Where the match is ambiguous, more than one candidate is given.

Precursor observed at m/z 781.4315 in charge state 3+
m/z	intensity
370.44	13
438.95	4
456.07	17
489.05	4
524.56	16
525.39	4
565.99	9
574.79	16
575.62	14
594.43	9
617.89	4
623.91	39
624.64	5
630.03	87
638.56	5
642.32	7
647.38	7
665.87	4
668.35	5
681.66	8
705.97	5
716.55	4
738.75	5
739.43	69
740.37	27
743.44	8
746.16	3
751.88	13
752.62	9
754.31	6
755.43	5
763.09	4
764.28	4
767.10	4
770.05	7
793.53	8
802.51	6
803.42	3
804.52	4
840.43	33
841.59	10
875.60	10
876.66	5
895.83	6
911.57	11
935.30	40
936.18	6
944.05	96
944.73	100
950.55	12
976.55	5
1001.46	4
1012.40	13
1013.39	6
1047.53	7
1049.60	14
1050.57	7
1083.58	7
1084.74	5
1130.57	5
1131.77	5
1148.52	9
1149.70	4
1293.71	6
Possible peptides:
1. LNLDPPKRDPLATATPPAEVAR (0.99)
Intensity explained: 59%
Bonds covered: 10 of 21
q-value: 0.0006
Residues whose order the peaks leave open: L1-L3, P5-D9, P10-L11, P17-A18, E19-R22
Fragment annotation: {"y7++": 370.44, "b18+++": 623.91, "y18+++": 630.03, "y6": 642.32, "y13++": 647.38, "b12++": 665.87, "b13++": 716.55, "y7": 739.43, "y7 isotope": 740.37, "b14++": 751.88, "b15++": 802.51, "y8": 840.43, "y8 isotope": 841.59, "y9": 911.57, "b18++": 935.30, "y18++": 944.05, "y19++": 1001.46, "y10": 1012.40, "y10 isotope": 1013.39, "b9": 1049.60, "b9 isotope": 1050.57, "y11": 1083.58, "y13": 1293.71}

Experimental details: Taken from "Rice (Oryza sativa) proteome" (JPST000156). Sample from Oryza sativa. The sample: material: undifferentiated cultured cells; extract: tryptic digest; fraction: IEF fraction 4. Proteins were subjected to digestion with trypsin. Note that the instrument was LTQ Orbitrap. Expect fragment mass errors of up to 0.5 m/z.